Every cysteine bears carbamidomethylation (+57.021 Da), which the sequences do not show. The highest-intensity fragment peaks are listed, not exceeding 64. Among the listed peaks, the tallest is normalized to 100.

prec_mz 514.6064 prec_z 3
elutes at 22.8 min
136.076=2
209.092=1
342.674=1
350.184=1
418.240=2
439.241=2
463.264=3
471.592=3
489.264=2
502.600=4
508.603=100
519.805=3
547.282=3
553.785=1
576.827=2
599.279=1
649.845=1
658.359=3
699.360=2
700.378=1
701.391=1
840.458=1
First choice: EPYNLKIHETAAR
Match confidence: almost certain, 99%
Modifications: none; Chemical formula: C68H108N20O21; Precursor mass error: -1.6 ppm; Matched intensity: 94%; Backbone bonds with an ion: 8 of 12; Stretches of unproven order: K6-I7, T10-R13
Peak assignments:
- precursor-18^3+, 508.60
- y(5), 547.28
- y(11)^2+, 658.36
- y(8)^2+, 463.26
- y(9)^2+, 519.81
- y(12)^3+, 471.59
- b(8)-18^2+, 489.26
- y(4), 418.24
- y(10)^2+, 576.83
- Y immonium, 136.08
- y(11)^3+, 439.24
- b(2)-18, 209.09
- y(6)^2+, 342.67
- b(9)-18^2+, 553.79
- b(7)-18, 840.46
- y(11)-17^2+, 649.85
- b(5)-18, 599.28

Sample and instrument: Conditions of this sample: run type: standard. The peptide ions were fragmented by HCD. The sample consists of synthetic peptides.